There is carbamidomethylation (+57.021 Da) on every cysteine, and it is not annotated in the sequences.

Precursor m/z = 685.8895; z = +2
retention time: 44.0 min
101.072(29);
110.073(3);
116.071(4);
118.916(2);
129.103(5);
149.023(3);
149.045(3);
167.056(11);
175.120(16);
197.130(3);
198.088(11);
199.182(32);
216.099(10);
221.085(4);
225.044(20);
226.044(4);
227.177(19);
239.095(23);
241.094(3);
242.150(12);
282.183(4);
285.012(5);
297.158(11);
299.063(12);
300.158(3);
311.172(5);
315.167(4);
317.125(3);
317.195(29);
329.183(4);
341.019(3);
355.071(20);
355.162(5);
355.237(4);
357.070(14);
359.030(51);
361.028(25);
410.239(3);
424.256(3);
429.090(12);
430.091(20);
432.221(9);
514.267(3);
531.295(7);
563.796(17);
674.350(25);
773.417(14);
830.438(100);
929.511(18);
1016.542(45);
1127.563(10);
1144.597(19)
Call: ILQSVGVE(me)VDAAR 0.90
Calculated monoisotopic mass: 1369.7565 Da | Precursor mass error: +5.8 ppm | Matched intensity: 63% | Bonds covered: 10 of 12 | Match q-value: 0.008 | Protein: Large ribosomal subunit protein P2 (rplp2, P22683) | Residues: 24-36 | Neutral mass: 1369.764 Da | Order not shown by the fragments: none
Peak labels: 101.072: imm(Q); 175.120: y1; 198.088: internal QS-H2O; 199.182: a2; 216.099: internal QS; 227.177: b2; 242.150: internal LQ; 297.158: internal QSV-H2O; 300.158: internal GVE(me); 311.172: internal LQS-H2O; 315.167: internal QSV; 317.195: y3; 329.183: internal LQS; 355.237: b3; 424.256: b4-H2O; 432.221: y4; 514.267: y5-NH3; 531.295: y5; 563.796: y11-H2O^2; 674.350: y6; 773.417: y7; 830.438: y8; 929.511: y9; 1016.542: y10; 1127.563: y11-NH3; 1144.597: y11

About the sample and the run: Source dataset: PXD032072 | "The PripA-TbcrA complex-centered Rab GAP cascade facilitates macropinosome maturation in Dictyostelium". Species of origin: Dictyostelium discoideum. Digest: trypsin. Which instrument and fragmentation? Q Exactive and HCD.